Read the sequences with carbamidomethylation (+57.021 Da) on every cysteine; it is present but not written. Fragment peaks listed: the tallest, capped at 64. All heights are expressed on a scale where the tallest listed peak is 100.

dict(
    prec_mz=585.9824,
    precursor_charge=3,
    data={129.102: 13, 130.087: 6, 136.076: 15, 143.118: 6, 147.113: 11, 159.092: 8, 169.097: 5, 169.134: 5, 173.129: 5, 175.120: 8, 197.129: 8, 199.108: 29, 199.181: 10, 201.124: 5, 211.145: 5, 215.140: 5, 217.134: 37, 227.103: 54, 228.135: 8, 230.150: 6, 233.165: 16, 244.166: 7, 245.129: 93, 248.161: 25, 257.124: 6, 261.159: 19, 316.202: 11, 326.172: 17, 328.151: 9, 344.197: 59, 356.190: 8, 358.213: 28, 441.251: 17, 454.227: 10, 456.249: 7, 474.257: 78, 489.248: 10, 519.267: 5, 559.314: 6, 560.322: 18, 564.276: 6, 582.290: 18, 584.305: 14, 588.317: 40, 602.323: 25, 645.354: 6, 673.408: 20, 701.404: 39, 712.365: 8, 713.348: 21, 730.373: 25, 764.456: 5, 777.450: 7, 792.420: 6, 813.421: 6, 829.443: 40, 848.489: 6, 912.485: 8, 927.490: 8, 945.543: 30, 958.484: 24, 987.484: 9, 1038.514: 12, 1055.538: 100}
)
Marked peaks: 129.102 -> y1-H2O, 130.087 -> y1-NH3, 147.113 -> y1, 169.134 -> int. VP-CO, 197.129 -> int. VP, 199.108 -> int. PE-CO, 211.145 -> int. LP, 217.134 -> a2, 227.103 -> int. PE, 228.135 -> int. VQ, 230.150 -> y2-H2O, 233.165 -> int. FL-CO, 245.129 -> b2, 248.161 -> y2, 257.124 -> int. QQ, 261.159 -> int. FL, 316.202 -> a3, 326.172 -> int. PEV, 328.151 -> int. PET, 344.197 -> b3, 356.190 -> int. VQQ, 358.213 -> int. PFL, 441.251 -> b4, 454.227 -> int. PEVQ, 456.249 -> y4-H2O, 474.257 -> y4, 519.267 -> y9-H2O^2, 560.322 -> a5, 582.290 -> int. PEVQQ, 584.305 -> y5-H2O, 588.317 -> b5, 673.408 -> a6, 701.404 -> b6, 712.365 -> y6-H2O, 713.348 -> y6-NH3, 730.373 -> y6, 829.443 -> y7, 927.490 -> b8, 958.484 -> y8, 1038.514 -> y9-NH3, 1055.538 -> y9
Best match: PFVPFLPEVQQPETK (99%)
Monoisotopic mass: 1754.9243 Da
Cleavages seen: 11 of 14
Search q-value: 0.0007
Stretches of unproven order: P1-F2, P12-E13

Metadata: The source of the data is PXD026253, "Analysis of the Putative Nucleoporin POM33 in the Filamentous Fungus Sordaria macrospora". The sample comes from Sordaria macrospora. The sample: material: mycelium; medium: biomalt maize medium (BMM), liquid; time: 3 days growth; extract: anti-TagRFP-T pulldown, in-gel tryptic digest. Protease used: trypsin. The instrument was Q Exactive HF. Peaks come from MaxQuant's processed lists, in which most multiply charged fragments are given as 1+.